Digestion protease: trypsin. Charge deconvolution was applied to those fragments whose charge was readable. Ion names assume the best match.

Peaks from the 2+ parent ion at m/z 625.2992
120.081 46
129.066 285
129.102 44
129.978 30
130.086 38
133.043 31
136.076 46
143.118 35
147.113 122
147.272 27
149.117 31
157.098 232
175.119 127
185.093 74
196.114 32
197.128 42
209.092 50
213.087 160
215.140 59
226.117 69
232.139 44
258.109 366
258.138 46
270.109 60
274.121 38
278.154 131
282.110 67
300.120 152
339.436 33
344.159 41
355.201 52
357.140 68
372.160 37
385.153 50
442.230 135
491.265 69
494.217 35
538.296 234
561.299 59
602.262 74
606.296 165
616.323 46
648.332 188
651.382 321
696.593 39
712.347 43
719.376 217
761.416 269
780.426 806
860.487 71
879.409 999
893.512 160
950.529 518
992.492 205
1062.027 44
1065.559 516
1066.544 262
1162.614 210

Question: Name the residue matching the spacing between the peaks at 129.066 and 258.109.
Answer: Spacing 129.043 -> glutamate (E), residue mass 129.043.

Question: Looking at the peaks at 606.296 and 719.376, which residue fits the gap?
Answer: Gap 113.080: leucine or isoleucine (L/I), residue mass 113.084.

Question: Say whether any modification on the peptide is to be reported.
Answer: Yes. To be listed: carbamidomethylation on C5.

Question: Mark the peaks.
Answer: y1 +K = 147.113; y2 +M = 278.154; y4 +NV = 491.265; y5 +D = 606.296; y6 +L = 719.376; y7 +C(+57.02) = 879.409; y8 +I = 992.492; b2 +GA = 129.066; b3 +E = 258.109; y1-H2O = 129.102; y1-NH3 = 130.086; int. LDNV = 442.230; Imm-C(cam) = 133.043

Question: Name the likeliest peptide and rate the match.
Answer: GAEIC(+57.02)LDNVMK
Confidence: 99%

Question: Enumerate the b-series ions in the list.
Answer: b2 and b3.

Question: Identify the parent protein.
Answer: Tubulin-specific chaperone E (SFRICE_030776, A0A2H1WCF3, Spodoptera frugiperda), residues 522 to 532 (not unique: other genes encoding it, 2).